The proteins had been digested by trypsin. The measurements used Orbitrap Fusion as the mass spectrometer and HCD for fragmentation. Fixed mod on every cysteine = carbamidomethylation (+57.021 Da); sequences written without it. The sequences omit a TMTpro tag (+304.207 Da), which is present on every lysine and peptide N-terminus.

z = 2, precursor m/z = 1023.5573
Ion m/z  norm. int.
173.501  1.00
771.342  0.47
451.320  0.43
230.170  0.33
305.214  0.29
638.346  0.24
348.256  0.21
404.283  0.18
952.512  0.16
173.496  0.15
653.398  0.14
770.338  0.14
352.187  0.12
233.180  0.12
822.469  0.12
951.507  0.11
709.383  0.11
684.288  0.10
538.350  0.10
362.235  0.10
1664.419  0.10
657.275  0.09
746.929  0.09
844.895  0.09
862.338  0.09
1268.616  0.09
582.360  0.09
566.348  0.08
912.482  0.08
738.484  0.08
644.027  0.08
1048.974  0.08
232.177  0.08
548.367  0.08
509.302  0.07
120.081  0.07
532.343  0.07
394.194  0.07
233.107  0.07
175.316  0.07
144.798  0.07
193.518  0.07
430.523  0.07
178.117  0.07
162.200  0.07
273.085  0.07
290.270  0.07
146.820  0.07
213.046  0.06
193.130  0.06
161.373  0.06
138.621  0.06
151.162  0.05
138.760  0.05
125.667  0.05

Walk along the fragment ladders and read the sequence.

Precursor m/z = 1023.5573, charge = 2+, neutral mass = 2045.100 Da.

y series, read from the C-terminus, starting from water plus a proton (19.018):
y1 451.320: +432.302 = K(+304.21)
y2 582.360: +131.040 = M
y3 653.398: +71.038 = A
Difference between MH+ and the last y ion: 1392.71 = a stretch of undetermined residues

Beginning at a proton (1.007), read the b ions from the N-terminus:
b1 362.235: +361.228 = G with the terminal +304.21
b2 509.302: +147.067 = F
b3 638.346: +129.044 = E
b4 709.383: +71.037 = A
b5 822.469: +113.086 = L/I
b6 951.507: +129.038 = E

Given the precursor mass, the b ion at 951.507 and the y ion at 653.398 break bonds that are 442.21 apart: a stretch of undetermined residues

Sequence with mass gaps: GFEALE(442.21 Da)AMK. Leu and Ile weigh the same, so both are written L.

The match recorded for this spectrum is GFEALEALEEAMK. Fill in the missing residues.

The gap of 442.21 is ALEE, calculated 442.206.
Total: 2045.100 Da calculated, 2045.100 Da from the precursor.

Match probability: 99%
Fragment annotation: 451.320 y1, 305.214 tag ion, 638.346 b3, 653.398 y3, 822.469 b5, 951.507 b6, 709.383 b4, 362.235 b1, 582.360 y2, 509.302 b2, 120.081 immonium F